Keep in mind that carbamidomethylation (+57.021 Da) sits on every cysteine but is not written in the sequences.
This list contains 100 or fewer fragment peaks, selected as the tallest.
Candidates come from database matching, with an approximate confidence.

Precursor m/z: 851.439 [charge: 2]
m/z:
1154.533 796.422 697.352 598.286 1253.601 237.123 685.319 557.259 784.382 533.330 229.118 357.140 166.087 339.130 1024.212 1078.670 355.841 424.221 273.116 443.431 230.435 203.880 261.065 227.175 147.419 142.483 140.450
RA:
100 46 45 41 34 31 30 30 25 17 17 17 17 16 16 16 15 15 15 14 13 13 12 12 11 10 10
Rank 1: (-17.03)-QGTSLSPKEQDVVIAF - 0.90
PTMs: cyclisation to pyroglutamate on the N-terminus | Elemental formula: C76H120N18O26 | Monoisotopic mass: 1700.8621 Da | Share of listed intensity explained: 52% | Bond coverage: 6 of 15 | Source protein: Propionyl-CoA carboxylase alpha chain, mitochondrial (pcca-1, Q19842) | Residues: 499-514
Explained peaks: [(166.087, "y1"), (237.123, "y2"), (339.130, "b4-18"), (357.140, "b4"), (557.259, "b6"), (598.286, "internal PKEQD"), (697.352, "internal PKEQDV"), (1154.533, "b11"), (1253.601, "b12")]

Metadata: Source organism: Caenorhabditis elegans. The sample: strain: syp-4::ha(ie29); gfp::cosa-1(meIs8); genotype: HA-tagged SYP-4, GFP-tagged COSA-1; material: meiotic nuclei from germline; time: young adult (48 hours after L1); medium: peptone-enriched nematode growth medium with E. coli OP50; treatment: bait: anti-HA antibody (SYP-4::HA); extract: anti-HA immunoprecipitation, in-gel digestion. Digested with chymotrypsin.